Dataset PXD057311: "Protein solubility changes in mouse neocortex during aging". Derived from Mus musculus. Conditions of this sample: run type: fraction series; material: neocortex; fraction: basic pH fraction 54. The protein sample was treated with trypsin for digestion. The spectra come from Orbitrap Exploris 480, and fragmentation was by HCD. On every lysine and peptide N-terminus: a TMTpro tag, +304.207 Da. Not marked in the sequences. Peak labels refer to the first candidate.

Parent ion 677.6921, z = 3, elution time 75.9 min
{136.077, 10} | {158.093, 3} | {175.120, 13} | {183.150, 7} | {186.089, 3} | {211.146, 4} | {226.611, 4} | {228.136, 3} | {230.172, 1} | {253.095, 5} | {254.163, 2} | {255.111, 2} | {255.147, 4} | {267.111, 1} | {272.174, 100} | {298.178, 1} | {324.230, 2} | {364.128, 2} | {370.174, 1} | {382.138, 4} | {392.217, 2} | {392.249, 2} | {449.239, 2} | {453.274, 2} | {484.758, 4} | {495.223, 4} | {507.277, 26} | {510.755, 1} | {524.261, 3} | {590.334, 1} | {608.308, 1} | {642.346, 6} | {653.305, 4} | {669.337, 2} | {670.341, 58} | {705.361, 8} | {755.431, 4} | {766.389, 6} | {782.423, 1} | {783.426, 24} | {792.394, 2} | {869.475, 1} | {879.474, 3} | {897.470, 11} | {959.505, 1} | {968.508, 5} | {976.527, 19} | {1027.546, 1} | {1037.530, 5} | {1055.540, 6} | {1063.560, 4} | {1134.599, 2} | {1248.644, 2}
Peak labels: 175.120 -> y1; 272.174 -> y2; 524.261 -> y4; 653.305 -> y5; 766.389 -> y6; 879.474 -> y7; 976.527 -> y8; 1063.560 -> y9; 1134.599 -> y10; 1248.644 -> y11; 392.249 -> b1; 507.277 -> b2; 670.341 -> b3; 783.426 -> b4; 897.470 -> b5; 968.508 -> b6; 1055.540 -> b7; 158.093 -> y1-NH3; 254.163 -> y2-H2O; 255.147 -> y2-NH3; 370.174 -> y3-NH3; 959.505 -> y8-NH3; 1037.530 -> b7-H2O; 642.346 -> a3; 755.431 -> a4; 869.475 -> a5; 1027.546 -> a7; 183.150 -> internal PI-CO; 186.089 -> internal NA; 211.146 -> internal PI; 228.136 -> internal IN; 253.095 -> internal HD; 267.111 -> internal EH; 298.178 -> internal SPI; 324.230 -> internal PII; 364.128 -> internal EHD-H2O; 382.138 -> internal EHD; 453.274 -> internal PIIE; 495.223 -> internal IEHD; 590.334 -> internal PIIEH; 705.361 -> internal PIIEHD; 136.077 -> immonium Y
Peptide call: SDYINASPIIEHDPR
P(correct): 0.99
Also possible: -
Formula: C83[13C]7H140N22[15N]2O29 | Precursor mass error: +7.4 ppm | Explained intensity: 94% | Cleavages seen: 13 of 14 | Protein: Receptor-type tyrosine-protein phosphatase-like N (Ptprn, Q60673) | Position in protein: 762-776 | Order not shown by the fragments: H12-D13